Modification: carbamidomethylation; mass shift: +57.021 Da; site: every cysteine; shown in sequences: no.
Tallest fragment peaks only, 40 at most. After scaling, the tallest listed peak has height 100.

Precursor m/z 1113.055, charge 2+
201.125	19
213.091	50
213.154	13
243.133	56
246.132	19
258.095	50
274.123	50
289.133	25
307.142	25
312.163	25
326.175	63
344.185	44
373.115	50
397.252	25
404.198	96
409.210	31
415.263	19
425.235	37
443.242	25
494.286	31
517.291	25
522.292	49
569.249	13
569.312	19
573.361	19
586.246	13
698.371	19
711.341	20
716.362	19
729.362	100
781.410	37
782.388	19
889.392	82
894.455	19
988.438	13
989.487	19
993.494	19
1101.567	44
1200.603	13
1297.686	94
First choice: IETVLCPDPVIVCPDLPCK (near certain, 99%)
Mods: only the fixed ones | Elemental formula: C97H161N23O30S3 | Monoisotopic mass: 2224.0942 Da | Share of listed intensity explained: 65% | Bonds covered: 10 of 18 | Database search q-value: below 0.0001 | Order taken from the database: I1-E2, L5-C6, P7-D8, V10-V12, P14-L16, C18-K19
Annotation:
201.125	19 (int(TV))
213.091	50 (?)
213.154	13 (?)
243.133	56 (b2)
246.132	19 (?)
258.095	50 (?)
274.123	50 (int(LC))
289.133	25 (y2-H2O)
307.142	25 (y2)
312.163	25 (?)
326.175	63 (b3-H2O)
344.185	44 (b3)
373.115	50 (int(CPD))
397.252	25 (?)
404.198	96 (y3)
409.210	31 (int(PDPV))
415.263	19 (?)
425.235	37 (b4-H2O)
443.242	25 (b4)
494.286	31 (?)
517.291	25 (?)
522.292	49 (int(PDPVI))
569.249	13 (?)
569.312	19 (int(PVIVC))
573.361	19 (?)
586.246	13 (?)
698.371	19 (?)
711.341	20 (y6-H2O)
716.362	19 (b6)
729.362	100 (y6)
781.410	37 (?)
782.388	19 (?)
889.392	82 (y7)
894.455	19 (?)
988.438	13 (?)
989.487	19 (?)
993.494	19 (?)
1101.567	44 (?)
1200.603	13 (y10)
1297.686	94 (y11)

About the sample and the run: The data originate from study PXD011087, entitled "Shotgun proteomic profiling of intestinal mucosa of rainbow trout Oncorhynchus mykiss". Taxon: Oncorhynchus mykiss. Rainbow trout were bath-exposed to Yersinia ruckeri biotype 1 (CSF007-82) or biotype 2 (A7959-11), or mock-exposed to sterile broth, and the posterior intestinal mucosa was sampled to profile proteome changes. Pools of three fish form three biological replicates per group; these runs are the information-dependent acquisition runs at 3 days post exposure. The proteins had been digested by trypsin. Instrument: TripleTOF 5600.